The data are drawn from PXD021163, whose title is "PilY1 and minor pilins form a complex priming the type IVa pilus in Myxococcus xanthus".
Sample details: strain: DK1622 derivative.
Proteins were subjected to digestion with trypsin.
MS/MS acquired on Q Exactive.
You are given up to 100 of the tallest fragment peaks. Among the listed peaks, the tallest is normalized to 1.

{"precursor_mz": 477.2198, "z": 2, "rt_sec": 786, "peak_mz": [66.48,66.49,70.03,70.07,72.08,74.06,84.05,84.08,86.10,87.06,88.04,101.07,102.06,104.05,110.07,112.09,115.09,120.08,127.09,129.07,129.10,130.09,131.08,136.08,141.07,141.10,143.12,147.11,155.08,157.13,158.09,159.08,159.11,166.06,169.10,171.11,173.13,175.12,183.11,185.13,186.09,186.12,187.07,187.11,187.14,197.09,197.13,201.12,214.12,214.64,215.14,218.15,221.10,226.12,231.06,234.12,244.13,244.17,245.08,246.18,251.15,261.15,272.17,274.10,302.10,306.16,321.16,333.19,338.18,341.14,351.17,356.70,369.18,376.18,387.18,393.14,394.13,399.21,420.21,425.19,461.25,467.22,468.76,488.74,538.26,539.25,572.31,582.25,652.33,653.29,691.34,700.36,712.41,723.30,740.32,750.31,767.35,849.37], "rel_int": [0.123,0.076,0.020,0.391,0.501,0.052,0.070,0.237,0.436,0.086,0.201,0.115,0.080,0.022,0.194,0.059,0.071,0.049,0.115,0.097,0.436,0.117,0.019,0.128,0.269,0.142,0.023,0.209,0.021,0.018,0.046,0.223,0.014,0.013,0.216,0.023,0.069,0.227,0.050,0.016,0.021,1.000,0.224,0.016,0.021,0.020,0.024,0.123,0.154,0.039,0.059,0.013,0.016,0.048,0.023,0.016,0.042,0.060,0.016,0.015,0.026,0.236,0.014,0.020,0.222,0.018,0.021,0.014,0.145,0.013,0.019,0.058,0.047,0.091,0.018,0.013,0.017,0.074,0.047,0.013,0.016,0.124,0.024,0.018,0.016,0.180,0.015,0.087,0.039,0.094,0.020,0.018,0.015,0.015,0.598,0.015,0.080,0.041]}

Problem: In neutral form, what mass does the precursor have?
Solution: 952.425 Da; that is (m/z − 1.00728) times 2.

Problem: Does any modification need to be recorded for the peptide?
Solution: No modification to report.

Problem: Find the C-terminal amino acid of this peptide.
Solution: The residue is arginine (R).

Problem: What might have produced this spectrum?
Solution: NVSADEYR (0.99)

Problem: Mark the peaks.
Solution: 175.12 [y1], 338.18 [y2], 467.22 [y3], 582.25 [y4], 653.29 [y5], 740.32 [y6], 214.12 [b2], 158.09 [y1-NH3], 321.16 [y2-NH3], 723.30 [y6-NH3], 197.09 [b2-NH3], 87.06 [a1], 186.12 [a2], 274.10 [internal-SAD], 72.08 [Imm-V], 84.05 [Imm-E-H2O], 88.04 [Imm-D], 102.06 [Imm-E], 112.09 [Imm-R-NH3], 136.08 [Imm-Y]

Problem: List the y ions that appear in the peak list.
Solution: y1, y2, y3, y4, y5 and y6.

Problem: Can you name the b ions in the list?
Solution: b2.

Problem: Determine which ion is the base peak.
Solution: Ion: a2. m/z: 186.12. Corresponds to the first 2 residues (NV), charge 1+, minus CO.

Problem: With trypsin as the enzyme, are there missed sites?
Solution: It has none.